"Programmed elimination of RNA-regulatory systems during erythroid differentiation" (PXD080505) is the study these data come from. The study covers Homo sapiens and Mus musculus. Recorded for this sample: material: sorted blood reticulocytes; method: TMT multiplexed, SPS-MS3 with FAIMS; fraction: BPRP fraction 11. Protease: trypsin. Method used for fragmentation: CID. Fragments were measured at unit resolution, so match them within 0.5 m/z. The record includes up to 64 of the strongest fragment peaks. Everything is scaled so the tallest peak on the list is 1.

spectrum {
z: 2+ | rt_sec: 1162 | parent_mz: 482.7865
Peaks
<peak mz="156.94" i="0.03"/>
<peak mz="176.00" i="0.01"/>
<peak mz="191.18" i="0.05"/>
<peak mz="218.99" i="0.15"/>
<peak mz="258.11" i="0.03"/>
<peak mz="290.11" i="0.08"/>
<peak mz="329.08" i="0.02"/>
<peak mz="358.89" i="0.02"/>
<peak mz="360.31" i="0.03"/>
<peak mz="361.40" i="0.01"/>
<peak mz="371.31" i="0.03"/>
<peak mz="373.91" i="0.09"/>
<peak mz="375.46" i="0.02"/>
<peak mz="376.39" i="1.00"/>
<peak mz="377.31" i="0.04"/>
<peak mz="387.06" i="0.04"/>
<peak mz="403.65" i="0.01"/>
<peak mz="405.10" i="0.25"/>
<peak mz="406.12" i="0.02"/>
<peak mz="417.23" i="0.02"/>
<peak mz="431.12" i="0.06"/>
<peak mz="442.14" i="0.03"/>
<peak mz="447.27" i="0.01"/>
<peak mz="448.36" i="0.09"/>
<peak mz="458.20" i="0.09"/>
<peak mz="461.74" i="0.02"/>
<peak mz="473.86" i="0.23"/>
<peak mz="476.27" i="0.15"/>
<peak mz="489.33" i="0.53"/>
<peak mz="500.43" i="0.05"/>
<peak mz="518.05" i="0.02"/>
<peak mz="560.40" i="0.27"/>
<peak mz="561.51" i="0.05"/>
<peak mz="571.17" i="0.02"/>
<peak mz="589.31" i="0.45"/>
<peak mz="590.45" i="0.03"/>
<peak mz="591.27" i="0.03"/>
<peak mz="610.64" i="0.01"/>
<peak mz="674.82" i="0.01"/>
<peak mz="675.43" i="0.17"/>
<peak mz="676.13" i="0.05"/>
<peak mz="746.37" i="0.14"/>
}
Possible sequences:
  FAADAIK[TMT6plex] - very strong
Calculated mass: 963.5592 Da
Intensity explained: 86%
Bond coverage: 5 of 6
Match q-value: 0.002
Protein's organism: Mus musculus
Residues the ladder does not order: F1-A2
Interpreted peaks: 376.39 (y(1)) | 489.33 (y(2)) | 560.40 (y(3)) | 675.43 (y(4)) | 746.37 (y(5)) | 373.91 (y(5) 2+) | 218.99 (b(2)) | 290.11 (b(3)) | 405.10 (b(4)) | 476.27 (b(5)) | 589.31 (b(6)) | 387.06 (b(4)-H2O) | 458.20 (b(5)-H2O) | 571.17 (b(6)-H2O) | 191.18 (a(2)) | 473.86 (parent-H2O 2+) | 377.31 (y(1) isotope) | 406.12 (b(4) isotope) | 561.51 (y(3) isotope) | 590.45 (b(6) isotope)